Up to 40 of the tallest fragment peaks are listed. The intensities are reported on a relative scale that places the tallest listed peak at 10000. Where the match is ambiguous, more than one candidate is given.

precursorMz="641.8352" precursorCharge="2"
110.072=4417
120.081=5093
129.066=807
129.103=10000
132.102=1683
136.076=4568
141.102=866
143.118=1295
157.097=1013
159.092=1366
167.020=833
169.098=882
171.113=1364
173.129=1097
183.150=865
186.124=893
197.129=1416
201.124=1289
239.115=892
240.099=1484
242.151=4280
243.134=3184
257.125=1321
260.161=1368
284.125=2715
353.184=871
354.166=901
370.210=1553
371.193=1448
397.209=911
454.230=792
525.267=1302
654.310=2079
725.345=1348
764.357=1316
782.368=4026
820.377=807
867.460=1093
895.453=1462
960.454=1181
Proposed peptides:
- PADLGAEAGLQQL (99%)
Theoretical neutral mass: 1281.6565 Da | Precursor error: -0.5 ppm | Matched intensity: 42% | Cleavages seen: 11 of 12 | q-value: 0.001
Annotated peaks: 242.151 (y(2)-H2O+) | 782.368 (b(9)+) | 243.134 (y(2)-NH3+) | 284.125 (b(3)+) | 654.310 (b(7)+) | 132.102 (y(1)+) | 370.210 (y(3)-H2O+) | 895.453 (b(10)+) | 371.193 (y(3)-NH3+) | 260.161 (y(2)+) | 725.345 (b(8)+) | 764.357 (b(9)-H2O+) | 525.267 (b(6)+) | 867.460 (a(10)+) | 397.209 (b(4)+) | 169.098 (b(2)+) | 141.102 (a(2)+) | 454.230 (b(5)+)

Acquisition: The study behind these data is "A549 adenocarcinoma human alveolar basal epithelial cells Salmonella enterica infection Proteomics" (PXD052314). Organisms in this study: Escherichia coli and Homo sapiens. A549 cells infected with Salmonella enterica; MAPP proteasome-peptide isolation, proteasome pull-down and whole-cell extract; trypsin digestion for shotgun; label-free LC-MS/MS on Orbitrap Exploris 480. Experimental condition: strain: A549; material: cells. The peptides were analyzed without enzymatic digestion. Spectra were recorded on Orbitrap Exploris 480 using HCD fragmentation.